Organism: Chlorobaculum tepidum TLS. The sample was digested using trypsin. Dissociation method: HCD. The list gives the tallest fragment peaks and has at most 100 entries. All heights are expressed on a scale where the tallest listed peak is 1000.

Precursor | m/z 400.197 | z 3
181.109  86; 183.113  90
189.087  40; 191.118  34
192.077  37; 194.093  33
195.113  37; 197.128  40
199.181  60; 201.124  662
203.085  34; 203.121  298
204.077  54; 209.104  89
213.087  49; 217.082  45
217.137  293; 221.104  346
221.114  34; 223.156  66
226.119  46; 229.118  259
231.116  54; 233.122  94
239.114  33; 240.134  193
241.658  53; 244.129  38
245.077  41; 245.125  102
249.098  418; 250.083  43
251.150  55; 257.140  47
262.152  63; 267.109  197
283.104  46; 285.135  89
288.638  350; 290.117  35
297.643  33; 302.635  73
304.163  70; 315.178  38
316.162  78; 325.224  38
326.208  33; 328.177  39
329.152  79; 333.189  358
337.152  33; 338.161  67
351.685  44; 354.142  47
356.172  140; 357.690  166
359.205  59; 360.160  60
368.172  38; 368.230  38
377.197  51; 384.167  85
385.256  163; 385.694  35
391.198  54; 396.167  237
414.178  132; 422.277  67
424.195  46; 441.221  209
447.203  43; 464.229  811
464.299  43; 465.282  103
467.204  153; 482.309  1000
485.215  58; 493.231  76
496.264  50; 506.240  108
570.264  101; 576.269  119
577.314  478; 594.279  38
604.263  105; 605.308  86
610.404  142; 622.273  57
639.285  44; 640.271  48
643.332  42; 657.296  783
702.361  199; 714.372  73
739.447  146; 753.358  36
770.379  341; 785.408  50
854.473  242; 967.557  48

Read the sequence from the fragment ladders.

Precursor: m/z 400.197; charge: 3+; neutral mass: 1197.569 Da.

y ions: C-terminus first, starting mass water plus a proton (19.018):
y2 262.152: +243.134 = a mass that would fit D + K, or R + S
y3 333.189: +71.037 = A
y4 464.229: +131.040 = M
y5 577.314: +113.085 = L/I
y6 714.372: +137.058 = H
y7 785.408: +71.036 = A
Subtracting the last y ion from MH+: 413.17 = a gap, left open

b fragments, read from the N-terminus, starting with one proton (1.007):
b2 267.109: +266.102 = a mass that would fit E + H
b3 414.178: +147.069 = F
b4 485.215: +71.037 = A
b5 622.273: +137.058 = H

So far the sequence reads [266.102]FAHLMA[243.134], with masses in place of the unread parts. Read L as L or I.

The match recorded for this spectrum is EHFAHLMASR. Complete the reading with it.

266.102 = EH (calculated 266.102)
243.134 = SR (calculated 243.133)
Calculated mass 1197.571 Da; observed 1197.569 Da.

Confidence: 0.99
What each peak is: {"464.229": "y4", "577.314": "y5", "249.098": "b2-H2O", "333.189": "y3", "396.167": "b3-H2O", "267.109": "b2", "357.690": "y6²⁺", "467.204": "b4-H2O", "356.172": "int(HFA)", "414.178": "b3", "604.263": "b5-H2O", "245.125": "y2-NH3", "316.162": "y3-NH3", "493.231": "int(HFAH)", "302.635": "b5-H2O²⁺", "714.372": "y6", "262.152": "y2", "485.215": "b4", "622.273": "b5", "785.408": "y7", "447.203": "y4-NH3", "594.279": "a5", "315.178": "y3-H2O", "290.117": "int(MAS)", "239.114": "a2"}
Likely co-fragmented peptide: VMLDEKPPIR, 3+, precursor 399.89. Ions: b2 231.116, y3 385.256, y4 482.309, y5 610.404, y6 739.447, y7 854.473, y8 967.557